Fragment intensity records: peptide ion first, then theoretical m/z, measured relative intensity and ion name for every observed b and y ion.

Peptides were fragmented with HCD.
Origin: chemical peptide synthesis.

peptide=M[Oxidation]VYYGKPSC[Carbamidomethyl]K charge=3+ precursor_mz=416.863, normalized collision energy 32
147.113/6% "y1"
246.118/38% "y4++"
247.111/7% "b2"
307.143/21% "y2"
310.165/3% "y5++"
338.676/6% "y6++"
394.175/27% "y3"
410.174/7% "b3"
420.208/20% "y7++"
491.228/100% "y4"
501.739/9% "y8++"
551.273/1% "y9++"
619.323/4% "y5"
676.345/25% "y6"
839.408/13% "y7"
1002.471/2% "y8"

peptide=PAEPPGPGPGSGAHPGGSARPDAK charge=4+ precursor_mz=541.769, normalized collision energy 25
147.113/4% "y1"
169.097/14% "b2"
218.150/19% "y2"
298.140/37% "b3"
395.193/13% "b4"
478.251/8% "y10++"
487.911/46% "y16+++"
539.269/48% "y18+++"
549.267/45% "b6"
558.276/7% "y19+++"
590.627/20% "y20+++"
611.299/7% "b21+++"
622.978/100% "y21+++"
649.642/35% "b22+++"
654.326/8% "y14++"
682.837/20% "y15++"
703.341/31% "b8"
731.363/46% "y16++"
759.874/33% "y17++"

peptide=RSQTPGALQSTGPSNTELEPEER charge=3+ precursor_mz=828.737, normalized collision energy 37
175.119/17% "y1"
265.632/2% "y4++"
304.162/27% "y2"
314.164/2% "b6++"
349.683/11% "b7++"
372.199/7% "b3"
406.225/7% "b8++"
433.204/3% "y3"
473.247/34% "b4"
513.770/2% "b10++"
530.257/100% "y4"
627.321/20% "b6"
650.804/5% "y11++"
659.299/27% "y5"
698.358/69% "b7"
772.384/37% "y6"
811.442/47% "b8"
901.426/27% "y7"
939.501/30% "b9"
1002.474/26% "y8"
1026.533/12% "b10"
1116.517/12% "y9"
1127.580/12% "b11"
1184.602/21% "b12"
1203.549/14% "y10"
1300.602/25% "y11"
1357.623/20% "y12"
1368.687/1% "b14"
1458.671/6% "y13"
1482.729/2% "b15"
1545.703/6% "y14"

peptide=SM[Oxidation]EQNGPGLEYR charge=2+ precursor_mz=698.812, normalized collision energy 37
175.119/37% "y1"
235.075/75% "b2"
338.182/93% "y2"
364.117/25% "b3"
367.695/7% "y6++"
396.206/1% "y7++"
467.225/38% "y3"
492.176/7% "b4"
580.309/12% "y4"
606.219/1% "b5"
637.330/18% "y5"
663.240/3% "b6"
734.383/76% "y6"
791.405/100% "y7"
905.448/76% "y8"
1033.506/30% "y9"
1162.549/48% "y10"

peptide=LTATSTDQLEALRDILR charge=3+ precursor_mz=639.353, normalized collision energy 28
175.119/3% "y1"
215.139/19% "b2"
286.176/1% "b3"
288.203/1% "y2"
387.224/2% "b4"
401.287/4% "y3"
428.772/1% "y7++"
493.293/1% "y8++"
516.314/1% "y4"
549.835/1% "y9++"
575.304/1% "b6"
613.864/10% "y10++"
671.378/6% "y11++"
690.330/1% "b7"
721.902/17% "y12++"
765.418/38% "y13++"
814.928/1% "b15++"
815.942/47% "y14++"
851.460/100% "y15++"
856.536/1% "y7"
871.470/1% "b16++"
901.984/28% "y16++"
1060.516/1% "b10"

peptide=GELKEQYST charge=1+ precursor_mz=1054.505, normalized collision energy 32
187.071/33% "b2"
207.098/3% "y2"
300.155/26% "b3"
370.161/3% "y3"
428.250/20% "b4"
498.219/3% "y4"
557.293/100% "b5"
685.352/53% "b6"
755.357/33% "y6"
848.415/35% "b7"
868.441/14% "y7"
935.447/13% "b8"

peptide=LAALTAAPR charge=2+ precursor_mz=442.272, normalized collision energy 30
175.119/12% "y1"
185.128/71% "b2"
256.166/47% "b3"
343.209/13% "y3"
414.246/39% "y4"
515.294/100% "y5"
541.334/16% "b6"
628.378/39% "y6"
699.415/77% "y7"
770.452/33% "y8"

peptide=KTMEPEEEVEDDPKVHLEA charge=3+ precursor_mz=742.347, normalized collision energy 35
181.099/5% "b3++"
219.098/12% "y2"
230.150/19% "b2"
294.147/3% "b5++"
332.182/13% "y3"
358.668/2% "b6++"
361.190/13% "b3"
397.232/64% "y7++"
423.189/6% "b7++"
454.745/3% "y8++"
469.241/81% "y4"
487.710/5% "b8++"
490.233/66% "b4"
512.259/3% "y9++"
568.309/25% "y5"
587.286/8% "b5"
626.314/2% "y11++"
696.404/12% "y6"
716.328/42% "b6"
793.457/100% "y7"
845.371/57% "b7"
868.405/13% "y15++"
878.901/12% "b15++"
908.484/8% "y8"
947.430/15% "b16++"
974.414/78% "b8"
1023.511/14% "y9"
1073.482/17% "b9"
1152.553/23% "y10"
1202.525/3% "b10"
1251.622/9% "y11"
1317.552/4% "b11"
1380.664/3% "y12"
1432.578/9% "b12"

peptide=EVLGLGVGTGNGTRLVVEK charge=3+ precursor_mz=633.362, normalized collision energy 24
147.113/5% "y1"
229.118/67% "b2"
276.155/3% "y2"
342.202/10% "b3"
375.224/3% "y3"
399.224/10% "b4"
512.308/7% "b5"
536.809/3% "y10++"
569.329/3% "b6"
587.333/3% "y11++"
615.844/43% "y12++"
665.378/16% "y13++"
668.398/3% "b7"
693.889/94% "y14++"
750.431/21% "y15++"
778.941/76% "y16++"
826.467/2% "b9"
835.483/100% "y17++"

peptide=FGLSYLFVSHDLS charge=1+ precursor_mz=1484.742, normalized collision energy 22
471.220/10% "y4"
558.252/24% "y5"
657.320/22% "y6"
804.389/29% "y7"
917.473/11% "y8"
927.497/31% "b8"
1014.529/12% "b9"
1151.588/24% "b10"
1266.615/57% "b11"
1379.699/100% "b12"

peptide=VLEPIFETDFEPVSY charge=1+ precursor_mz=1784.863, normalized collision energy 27
182.081/1% "y1"
213.160/3% "b2"
269.113/5% "y2"
342.202/6% "b3"
368.182/2% "y3"
439.255/6% "b4"
465.234/58% "y4"
552.339/20% "b5"
594.277/9% "y5"
699.408/39% "b6"
828.450/45% "b7"
856.372/1% "y7"
929.498/24% "b8"
957.420/10% "y8"
1044.525/40% "b9"
1086.463/5% "y9"
1191.593/62% "b10"
1233.531/8% "y10"
1320.636/100% "b11"
1417.689/4% "b12"
1443.668/14% "y12"
1516.757/12% "b13"
1572.710/3% "y13"
1603.789/6% "b14"

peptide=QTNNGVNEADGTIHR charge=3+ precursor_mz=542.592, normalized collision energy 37
156.593/5% "y2++"
175.119/40% "y1"
213.135/2% "y3++"
230.114/3% "b2"
263.658/2% "y4++"
292.169/9% "y5++"
312.178/31% "y2"
344.156/3% "b3"
349.683/3% "y6++"
385.201/3% "y7++"
425.262/23% "y3"
506.744/5% "y9++"
515.221/11% "b5"
526.310/16% "y4"
583.331/100% "y5"
614.289/5% "b6"
698.358/76% "y6"
728.332/1% "b7"
769.395/56% "y7"
898.438/17% "y8"
1012.481/27% "y9"

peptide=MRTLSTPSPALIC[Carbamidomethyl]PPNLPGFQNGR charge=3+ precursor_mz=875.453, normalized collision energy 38
175.119/14% "y1"
232.140/6% "y2"
288.149/3% "b2"
346.183/4% "y3"
388.196/11% "y7++"
474.242/6% "y4"
486.253/7% "b9++"
502.281/6% "b4"
521.771/9% "b10++"
550.286/6% "y10++"
578.313/5% "b11++"
589.313/6% "b5"
598.812/46% "y11++"
621.310/3% "y5"
678.332/14% "y6"
690.360/18% "b6"
775.385/100% "y7"
874.445/25% "b8"
888.469/15% "y8"
1002.512/11% "y9"
1002.524/11% "b19++"
1042.535/41% "b10"
1099.564/36% "y10"
1155.619/29% "b11"
1196.617/77% "y11"
1268.703/10% "b12"
1356.648/25% "y12"
1428.734/7% "b13"

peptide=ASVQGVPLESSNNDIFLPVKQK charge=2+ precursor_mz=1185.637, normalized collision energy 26
159.076/1% "b2"
258.145/7% "b3"
275.171/10% "y2"
386.203/8% "b4"
403.266/11% "y3"
443.225/29% "b5"
542.293/45% "b6"
599.388/92% "y5"
639.346/2% "b7"
712.472/18% "y6"
752.430/4% "b8"
809.925/1% "y14++"
859.540/15% "y7"
881.473/6% "b9"
914.994/100% "y16++"
964.528/10% "y17++"
968.505/2% "b10"
972.624/12% "y8"
993.039/20% "y18++"
1048.555/8% "b20++"
1057.068/7% "y19++"
1087.651/1% "y9"
1106.602/6% "y20++"
1112.584/2% "b21++"
1150.118/2% "y21++"
1169.580/1% "b12"
1201.694/4% "y10"
1315.737/3% "y11"
1398.650/3% "b14"
1402.769/7% "y12"
1489.801/17% "y13"
1511.734/3% "b15"
1618.844/8% "y14"
1658.802/3% "b16"
1731.928/2% "y15"
1771.886/8% "b17"
1828.980/100% "y16"
1928.049/2% "y17"
1985.070/3% "y18"